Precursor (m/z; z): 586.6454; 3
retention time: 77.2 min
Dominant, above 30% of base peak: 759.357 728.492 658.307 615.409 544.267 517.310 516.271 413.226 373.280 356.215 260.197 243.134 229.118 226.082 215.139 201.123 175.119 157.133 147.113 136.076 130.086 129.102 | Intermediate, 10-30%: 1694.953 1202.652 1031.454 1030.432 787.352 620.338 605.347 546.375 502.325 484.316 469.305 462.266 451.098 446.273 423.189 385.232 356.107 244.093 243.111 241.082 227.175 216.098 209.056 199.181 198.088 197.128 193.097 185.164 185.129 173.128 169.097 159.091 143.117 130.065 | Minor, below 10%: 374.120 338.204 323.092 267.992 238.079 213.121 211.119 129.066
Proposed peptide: RAQGMNENEILEILK [very high, 99%]
Molecular formula: C74H128N22O25S | Precursor error: +0.1 ppm | Matched intensity: 43% | Bond coverage: 10 of 14 | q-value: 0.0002 | Source protein: Alpha,alpha-phosphotrehalase (treC, A0A0B6ACR6) | Residues: 397-411 | Species: Priestia megaterium
Marked peaks:
- 129.10: y1-H2O
- 130.09: y1-NH3
- 147.11: y1
- 211.12: b2-NH3
- 260.20: y2
- 373.28: y3
- 385.23: a4
- 413.23: b4
- 469.31: internal ILEI
- 484.32: y4-H2O
- 502.33: y4
- 516.27: a5
- 544.27: b5
- 615.41: y5
- 658.31: b6
- 728.49: y6
- 759.36: a7
- 787.35: b7
- 1030.43: b9

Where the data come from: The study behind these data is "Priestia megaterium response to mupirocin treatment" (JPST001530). Source species: Priestia megaterium NBRC 15308 = ATCC 14581. Sample details: strain: NBRC 15308 (ATCC 14581). Peptides were generated by digestion with trypsin. Analysis was carried out on Q Exactive.